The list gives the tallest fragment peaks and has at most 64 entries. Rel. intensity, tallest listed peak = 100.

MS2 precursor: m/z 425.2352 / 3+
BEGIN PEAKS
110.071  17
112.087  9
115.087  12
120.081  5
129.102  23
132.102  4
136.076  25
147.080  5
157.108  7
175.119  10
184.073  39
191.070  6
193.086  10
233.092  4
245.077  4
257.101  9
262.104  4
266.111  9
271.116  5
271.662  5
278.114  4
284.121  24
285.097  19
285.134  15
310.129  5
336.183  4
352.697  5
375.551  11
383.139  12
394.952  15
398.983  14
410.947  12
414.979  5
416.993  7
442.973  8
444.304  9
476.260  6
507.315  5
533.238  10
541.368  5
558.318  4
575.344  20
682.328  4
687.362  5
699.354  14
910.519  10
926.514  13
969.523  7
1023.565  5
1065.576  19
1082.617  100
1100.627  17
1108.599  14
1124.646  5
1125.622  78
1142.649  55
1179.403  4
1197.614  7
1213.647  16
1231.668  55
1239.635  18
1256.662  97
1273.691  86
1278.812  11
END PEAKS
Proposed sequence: RRQEELRRM
Conf.: probable
Elemental formula: C50H92N22O15S
Precursor error: +0.4 ppm
Neutral mass: 1272.684 Da
Interpreted peaks: 575.344 (y4); 352.697 (y5^2); 157.108 (b2^2); 699.354 (b5); 1124.646 (b8); 558.318 (y4-17); 687.362 (y5-17); 682.328 (b5-17); 476.260 (b7-17^2); 1273.691 (p); 112.087 (immonium R-17)

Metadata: The origin of the sample is Homo sapiens. Conditions of this sample: material: lung tumor tissue; clinical group: non-small cell lung carcinoma; extract: MHC class I immunoprecipitation (W6/32), eluted peptides. Enzyme: none (no digestion step). Data were collected on orbitrap.